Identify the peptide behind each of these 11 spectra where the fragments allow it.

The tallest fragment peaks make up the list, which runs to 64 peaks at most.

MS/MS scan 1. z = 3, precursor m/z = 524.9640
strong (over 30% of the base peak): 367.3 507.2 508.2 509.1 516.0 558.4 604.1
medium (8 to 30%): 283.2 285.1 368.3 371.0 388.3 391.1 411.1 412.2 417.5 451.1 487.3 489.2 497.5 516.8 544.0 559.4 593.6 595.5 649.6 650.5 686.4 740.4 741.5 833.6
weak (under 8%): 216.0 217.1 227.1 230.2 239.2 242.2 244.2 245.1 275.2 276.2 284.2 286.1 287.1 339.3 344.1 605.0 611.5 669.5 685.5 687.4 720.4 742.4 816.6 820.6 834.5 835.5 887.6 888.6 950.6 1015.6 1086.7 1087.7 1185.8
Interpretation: (fo)-KPIPFEFQAVIQK (prob. 0.65); K(fo)PIPFEFQAVIQK (prob. 0.15)
Observed mass: 1571.870 Da
Fragment ions (first sequence): 275.2 y2 | 388.3 y3 | 487.3 y4 | 244.2 y4^2 | 558.4 y5 | 686.4 y6 | 833.6 y7 | 417.5 y7^2 | 604.1 y10^2 | 367.3 b3 | 611.5 b5 | 740.4 b6 | 371.0 b6^2 | 887.6 b7 | 1015.6 b8 | 1086.7 b9 | 544.0 b9^2 | 1185.8 b10 | 593.6 b10^2 | 339.3 a3 | 368.3 b3 iso1 | 687.4 y6 iso1 | 741.5 b6 iso1 | 834.5 y7 iso1 | 888.6 b7 iso1 | 1087.7 b9 iso1

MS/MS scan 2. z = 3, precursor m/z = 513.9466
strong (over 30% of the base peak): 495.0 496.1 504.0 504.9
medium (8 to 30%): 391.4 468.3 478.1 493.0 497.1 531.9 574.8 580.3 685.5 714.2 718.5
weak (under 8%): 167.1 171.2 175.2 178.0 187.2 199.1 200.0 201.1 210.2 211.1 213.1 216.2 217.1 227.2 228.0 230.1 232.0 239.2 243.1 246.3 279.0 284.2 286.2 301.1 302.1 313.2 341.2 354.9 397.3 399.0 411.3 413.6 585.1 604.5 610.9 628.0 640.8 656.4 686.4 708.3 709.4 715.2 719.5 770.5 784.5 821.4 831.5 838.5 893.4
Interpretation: none found
Observed mass: 1538.818 Da

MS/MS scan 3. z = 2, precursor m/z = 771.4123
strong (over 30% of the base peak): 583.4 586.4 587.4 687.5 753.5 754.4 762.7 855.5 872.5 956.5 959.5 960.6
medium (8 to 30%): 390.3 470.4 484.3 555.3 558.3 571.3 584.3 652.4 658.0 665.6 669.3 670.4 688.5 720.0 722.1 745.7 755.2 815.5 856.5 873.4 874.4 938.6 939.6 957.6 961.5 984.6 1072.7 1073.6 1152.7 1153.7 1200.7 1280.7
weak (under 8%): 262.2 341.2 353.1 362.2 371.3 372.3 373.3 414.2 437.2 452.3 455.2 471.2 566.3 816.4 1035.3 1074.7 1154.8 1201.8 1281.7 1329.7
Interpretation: unidentified
Observed mass: 1540.810 Da

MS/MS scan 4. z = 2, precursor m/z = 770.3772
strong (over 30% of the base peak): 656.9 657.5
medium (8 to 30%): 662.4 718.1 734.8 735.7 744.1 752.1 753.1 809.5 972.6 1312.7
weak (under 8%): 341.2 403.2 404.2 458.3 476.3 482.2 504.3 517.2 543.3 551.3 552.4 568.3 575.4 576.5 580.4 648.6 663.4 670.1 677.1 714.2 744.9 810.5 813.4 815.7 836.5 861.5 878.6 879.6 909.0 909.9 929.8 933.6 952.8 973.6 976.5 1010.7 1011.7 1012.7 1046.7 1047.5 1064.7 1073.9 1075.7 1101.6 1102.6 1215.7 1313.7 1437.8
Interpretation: LNPNEYFSVT(fo)TAR (prob. 0.45); LNPNEYFSVTT(fo)AR (prob. 0.45)
Protein match: SWI/SNF complex subunit SWI3 (SWI3, P32591)
Observed mass: 1538.740 Da
Fragment ions (first sequence): 476.3 y4 | 575.4 y5 | 662.4 y6 | 809.5 y7 | 972.6 y8 | 1101.6 y9 | 1312.7 y11 | 656.9 y11^2 | 568.3 b5 | 878.6 b7 | 1064.7 b9 | 551.3 b5-NH3 | 861.5 b7-NH3 | 552.4 b5-NH3 iso1 | 663.4 y6 iso1 | 810.5 y7 iso1 | 879.6 b7 iso1 | 973.6 y8 iso1 | 1102.6 y9 iso1 | 1313.7 y11 iso1

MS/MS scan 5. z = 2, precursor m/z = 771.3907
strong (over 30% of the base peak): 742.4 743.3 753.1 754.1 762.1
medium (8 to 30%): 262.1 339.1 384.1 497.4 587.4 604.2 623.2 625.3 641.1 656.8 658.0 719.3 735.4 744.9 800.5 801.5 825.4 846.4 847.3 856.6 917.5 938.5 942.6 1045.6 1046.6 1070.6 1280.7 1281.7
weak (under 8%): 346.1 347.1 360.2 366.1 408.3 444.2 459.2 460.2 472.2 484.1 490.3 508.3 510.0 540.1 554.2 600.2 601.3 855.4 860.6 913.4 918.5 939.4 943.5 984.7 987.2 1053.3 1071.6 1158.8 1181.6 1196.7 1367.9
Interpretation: NM(ox)PLQSIPE(cam)IGNR (prob. 0.75)
Observed mass: 1540.767 Da
Fragment ions: 346.1 y3 | 459.2 y4 | 742.4 y6 | 855.4 y7 | 942.6 y8 | 1070.6 y9 | 1280.7 y11 | 641.1 y11^2 | 262.1 b2 | 472.2 b4 | 600.2 b5 | 800.5 b7 | 1196.7 b10 | 444.2 a4 | 762.1 prec-H2O^2 | 743.3 y6 iso1 | 801.5 b7 iso1 | 943.5 y8 iso1 | 1071.6 y9 iso1

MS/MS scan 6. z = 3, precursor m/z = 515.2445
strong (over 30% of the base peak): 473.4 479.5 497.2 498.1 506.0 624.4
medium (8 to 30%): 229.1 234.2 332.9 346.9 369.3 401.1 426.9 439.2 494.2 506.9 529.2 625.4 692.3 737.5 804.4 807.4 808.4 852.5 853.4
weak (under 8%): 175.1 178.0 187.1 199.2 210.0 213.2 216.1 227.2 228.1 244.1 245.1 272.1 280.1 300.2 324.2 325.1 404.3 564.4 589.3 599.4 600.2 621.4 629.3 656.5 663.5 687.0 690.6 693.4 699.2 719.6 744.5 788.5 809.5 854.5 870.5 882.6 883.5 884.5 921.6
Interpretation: (cam)-HYNGYDINYISK (prob. 0.55); H(cam)YNGYDINYISK (prob. 0.15)
Observed mass: 1542.712 Da
Fragment ions (first sequence): 234.2 y2 | 624.4 y5 | 737.5 y6 | 369.3 y6^2 | 852.5 y7 | 426.9 y7^2 | 529.2 b4 | 692.3 b5 | 346.9 b5^2 | 807.4 b6 | 404.3 b6^2 | 599.4 b9^2 | 216.1 y2-H2O | 625.4 y5 iso1 | 693.4 b5 iso1 | 808.4 b6 iso1 | 853.4 y7 iso1

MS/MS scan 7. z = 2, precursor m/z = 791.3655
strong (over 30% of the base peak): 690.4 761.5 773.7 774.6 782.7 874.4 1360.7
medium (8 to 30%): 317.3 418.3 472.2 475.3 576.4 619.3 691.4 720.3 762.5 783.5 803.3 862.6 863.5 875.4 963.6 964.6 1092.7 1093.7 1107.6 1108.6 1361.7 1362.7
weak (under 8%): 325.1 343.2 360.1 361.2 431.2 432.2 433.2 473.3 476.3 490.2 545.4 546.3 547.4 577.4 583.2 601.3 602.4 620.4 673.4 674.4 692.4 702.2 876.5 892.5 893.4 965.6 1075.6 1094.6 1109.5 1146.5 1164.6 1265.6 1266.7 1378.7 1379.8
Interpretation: (fo)-SGSTEETTANTGTIGK (prob. 0.55); S(fo)GSTEETTANTGTIGK (prob. 0.15); SGS(fo)TEETTANTGTIGK (prob. 0.10); SGST(fo)EETTANTGTIGK (prob. 0.05)
Protein match: Transcription initiation factor TFIID subunit 14 (TAF14, P35189)
Observed mass: 1580.716 Da
Fragment ions (first sequence): 317.3 y3 | 418.3 y4 | 475.3 y5 | 576.4 y6 | 690.4 y7 | 761.5 y8 | 862.6 y9 | 963.6 y10 | 1092.7 y11 | 361.2 b4 | 490.2 b5 | 619.3 b6 | 720.3 b7 | 892.5 b9 | 1107.6 b11 | 1164.6 b12 | 1265.6 b13 | 1378.7 b14 | 673.4 y7-NH3 | 1075.6 y11-NH3 | 343.2 b4-H2O | 472.2 b5-H2O | 601.3 b6-H2O | 702.2 b7-H2O | 803.3 b8-H2O | 874.4 b9-H2O | 1146.5 b12-H2O | 1360.7 b14-H2O | 782.7 prec-H2O^2 | 473.3 b5-H2O iso1 | 476.3 y5 iso1 | 577.4 y6 iso1 | 620.4 b6 iso1 | 691.4 y7 iso1 | 762.5 y8 iso1 | 863.5 y9 iso1 | 875.4 b9-H2O iso1 | 893.4 b9 iso1 | 964.6 y10 iso1 | 1093.7 y11 iso1 | 1108.6 b11 iso1 | 1266.7 b13 iso1 | 1361.7 b14-H2O iso1 | 1379.8 b14 iso1

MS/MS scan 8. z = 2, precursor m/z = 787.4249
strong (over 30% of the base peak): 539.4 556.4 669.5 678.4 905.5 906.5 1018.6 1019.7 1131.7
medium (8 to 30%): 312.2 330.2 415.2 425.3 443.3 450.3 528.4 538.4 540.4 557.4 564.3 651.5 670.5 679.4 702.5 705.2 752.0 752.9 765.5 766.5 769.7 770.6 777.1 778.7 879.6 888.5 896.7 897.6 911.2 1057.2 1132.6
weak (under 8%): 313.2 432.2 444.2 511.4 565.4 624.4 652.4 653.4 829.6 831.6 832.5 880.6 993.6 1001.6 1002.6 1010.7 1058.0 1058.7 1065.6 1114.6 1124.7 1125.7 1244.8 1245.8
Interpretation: LSEIILNINNS(fo)TSK (prob. 0.35); LSEIILNINNSTS(fo)K (prob. 0.30); LSEIILNINNST(fo)SK (prob. 0.25)
Protein match: SWI/SNF chromatin-remodeling complex subunit SWI1 (SWI1, P09547)
Observed mass: 1572.835 Da
Fragment ions (first sequence): 450.3 y4 | 564.3 y5 | 678.4 y6 | 905.5 y8 | 1018.6 y9 | 1131.7 y10 | 1244.8 y11 | 330.2 b3 | 443.3 b4 | 556.4 b5 | 669.5 b6 | 896.7 b8 | 1010.7 b9 | 1124.7 b10 | 432.2 y4-H2O | 888.5 y8-NH3 | 1001.6 y9-NH3 | 1114.6 y10-NH3 | 312.2 b3-H2O | 425.3 b4-H2O | 538.4 b5-H2O | 651.5 b6-H2O | 765.5 b7-H2O | 766.5 b7-NH3 | 879.6 b8-NH3 | 993.6 b9-NH3 | 415.2 a4 | 528.4 a5 | 778.7 prec-H2O^2 | 444.2 b4 iso1 | 557.4 b5 iso1 | 565.4 y5 iso1 | 652.4 b6-H2O iso1 | 670.5 b6 iso1 | 679.4 y6 iso1 | 880.6 b8-NH3 iso1 | 897.6 b8 iso1 | 906.5 y8 iso1 | 1002.6 y9-NH3 iso1 | 1019.7 y9 iso1 | 1125.7 b10 iso1 | 1132.6 y10 iso1 | 1245.8 y11 iso1

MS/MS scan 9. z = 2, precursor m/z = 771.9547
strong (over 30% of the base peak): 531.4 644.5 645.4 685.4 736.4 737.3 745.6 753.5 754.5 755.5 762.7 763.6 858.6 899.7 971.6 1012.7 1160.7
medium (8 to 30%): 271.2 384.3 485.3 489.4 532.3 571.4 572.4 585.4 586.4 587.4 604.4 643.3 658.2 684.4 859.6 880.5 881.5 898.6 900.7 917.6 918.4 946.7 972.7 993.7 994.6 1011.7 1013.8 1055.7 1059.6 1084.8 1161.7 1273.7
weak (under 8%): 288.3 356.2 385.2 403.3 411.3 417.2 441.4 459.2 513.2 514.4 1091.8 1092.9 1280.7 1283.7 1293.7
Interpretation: LDTQ(deam)LITLLPSSLK (prob. 0.95)
Calculated mass: 1541.8916 Da
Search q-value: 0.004
Protein match: Transcription regulatory protein SNF12 (SNF12, P53628)
Observed mass: 1541.895 Da
Fragment ions: 531.4 y5 | 644.5 y6 | 858.6 y8 | 971.6 y9 | 1084.8 y10 | 658.2 y12^2 | 459.2 b4 | 572.4 b5 | 685.4 b6 | 899.7 b8 | 1012.7 b9 | 1283.7 b12 | 417.2 y4-NH3 | 513.2 y5-H2O | 514.4 y5-NH3 | 441.4 b4-H2O | 881.5 b8-H2O | 994.6 b9-H2O | 1091.8 b10-H2O | 762.7 prec-H2O^2 | 532.3 y5 iso1 | 645.4 y6 iso1 | 859.6 y8 iso1 | 900.7 b8 iso1 | 972.7 y9 iso1 | 1013.8 b9 iso1

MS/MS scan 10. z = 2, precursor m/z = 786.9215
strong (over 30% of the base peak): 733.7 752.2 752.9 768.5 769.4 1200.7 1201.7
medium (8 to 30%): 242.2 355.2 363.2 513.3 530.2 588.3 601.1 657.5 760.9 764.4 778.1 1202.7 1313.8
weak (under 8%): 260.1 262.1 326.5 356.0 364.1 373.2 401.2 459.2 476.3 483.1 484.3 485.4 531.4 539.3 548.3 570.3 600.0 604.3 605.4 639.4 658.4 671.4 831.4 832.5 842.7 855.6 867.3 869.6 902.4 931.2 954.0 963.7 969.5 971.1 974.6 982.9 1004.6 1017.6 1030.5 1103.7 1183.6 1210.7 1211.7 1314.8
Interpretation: (cam)-TTLPSNALNQLTSR (prob. 0.70)
Observed mass: 1571.828 Da
Fragment ions: 262.1 y2 | 363.2 y3 | 476.3 y4 | 604.3 y5 | 831.4 y7 | 902.4 y8 | 1103.7 y10 | 1200.7 y11 | 601.1 y11^2 | 1313.8 y12 | 657.5 y12^2 | 260.1 b2 | 373.2 b3 | 671.4 b6 | 855.6 b8 | 969.5 b9 | 1210.7 b11 | 1183.6 y11-NH3 | 242.2 b2-H2O | 355.2 b3-H2O | 539.3 b5-H2O | 778.1 prec-H2O^2 | 356.0 b3-H2O iso1 | 364.1 y3 iso1 | 1201.7 y11 iso1 | 1211.7 b11 iso1 | 1314.8 y12 iso1

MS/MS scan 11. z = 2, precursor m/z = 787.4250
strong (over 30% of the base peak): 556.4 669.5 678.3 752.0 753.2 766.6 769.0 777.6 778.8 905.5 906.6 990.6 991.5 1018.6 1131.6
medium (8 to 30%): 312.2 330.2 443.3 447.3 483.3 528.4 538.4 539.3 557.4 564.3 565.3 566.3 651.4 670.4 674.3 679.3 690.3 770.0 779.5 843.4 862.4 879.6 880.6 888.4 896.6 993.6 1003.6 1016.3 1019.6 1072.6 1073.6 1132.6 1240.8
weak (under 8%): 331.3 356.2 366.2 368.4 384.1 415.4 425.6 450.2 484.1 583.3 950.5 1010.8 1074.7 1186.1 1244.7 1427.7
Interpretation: LSEIILNINNS(fo)TSK (prob. 0.35); LSEIILNINNSTS(fo)K (prob. 0.30); LSEIILNINNST(fo)SK (prob. 0.25)
Protein match: SWI/SNF chromatin-remodeling complex subunit SWI1 (SWI1, P09547)
Observed mass: 1572.835 Da
Fragment ions (first sequence): 450.2 y4 | 564.3 y5 | 678.3 y6 | 905.5 y8 | 1018.6 y9 | 1131.6 y10 | 1244.7 y11 | 330.2 b3 | 443.3 b4 | 556.4 b5 | 669.5 b6 | 896.6 b8 | 1010.8 b9 | 1427.7 b13 | 888.4 y8-NH3 | 312.2 b3-H2O | 538.4 b5-H2O | 539.3 b5-NH3 | 651.4 b6-H2O | 879.6 b8-NH3 | 993.6 b9-NH3 | 415.4 a4 | 528.4 a5 | 778.8 prec-H2O^2 | 557.4 b5 iso1 | 565.3 y5 iso1 | 670.4 b6 iso1 | 679.3 y6 iso1 | 880.6 b8-NH3 iso1 | 906.6 y8 iso1 | 1019.6 y9 iso1 | 1132.6 y10 iso1

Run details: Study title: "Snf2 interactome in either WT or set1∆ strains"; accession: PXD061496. Sampled organism(s): Saccharomyces cerevisiae. The protein sample was treated with trypsin for digestion. Mass spectrometer used: Orbitrap Fusion. Fragments were measured at unit resolution, so match them within 0.5 m/z.